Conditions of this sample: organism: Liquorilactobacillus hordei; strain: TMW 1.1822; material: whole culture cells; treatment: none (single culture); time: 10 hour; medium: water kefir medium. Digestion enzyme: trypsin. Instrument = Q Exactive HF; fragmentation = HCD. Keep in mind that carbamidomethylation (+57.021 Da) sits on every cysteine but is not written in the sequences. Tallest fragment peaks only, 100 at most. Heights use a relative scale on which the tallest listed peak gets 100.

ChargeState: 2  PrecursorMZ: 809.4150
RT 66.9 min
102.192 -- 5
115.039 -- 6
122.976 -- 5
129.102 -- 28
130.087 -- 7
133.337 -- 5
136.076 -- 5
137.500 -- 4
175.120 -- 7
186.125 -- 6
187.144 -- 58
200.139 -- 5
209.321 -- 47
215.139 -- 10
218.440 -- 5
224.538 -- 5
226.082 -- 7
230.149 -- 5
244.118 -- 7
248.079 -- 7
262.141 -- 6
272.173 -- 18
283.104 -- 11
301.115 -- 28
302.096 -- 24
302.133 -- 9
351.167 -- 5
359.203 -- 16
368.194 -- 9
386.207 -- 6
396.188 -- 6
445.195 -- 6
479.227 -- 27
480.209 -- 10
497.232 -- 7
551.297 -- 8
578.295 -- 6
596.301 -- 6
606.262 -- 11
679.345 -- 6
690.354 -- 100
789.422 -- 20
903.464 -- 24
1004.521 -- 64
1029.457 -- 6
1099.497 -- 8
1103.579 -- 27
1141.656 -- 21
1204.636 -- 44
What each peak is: 175.120: y1, 272.173: y2, 359.203: y3, 690.354: y6, 789.422: y7, 903.464: y8, 1004.521: y9, 1103.579: y10, 1204.636: y11, 301.115: b3, 386.207: y7-H2O(2+), 226.082: b2-H2O, 283.104: b3-H2O, 396.188: b4-H2O, 497.232: b5-H2O, 596.301: b6-H2O, 187.144: internal-LT-CO, 215.139: internal-LT, 136.076: immonium Y
Match: ENGLTVTNVPAYSPR - 99%
Elemental formula: C70H112N20O24
Monoisotopic mass: 1616.8158 Da
Cleavages seen: 10 of 14
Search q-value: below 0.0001
Taxon: Liquorilactobacillus hordei
Residues the ladder does not order: E1-G3, P10-Y12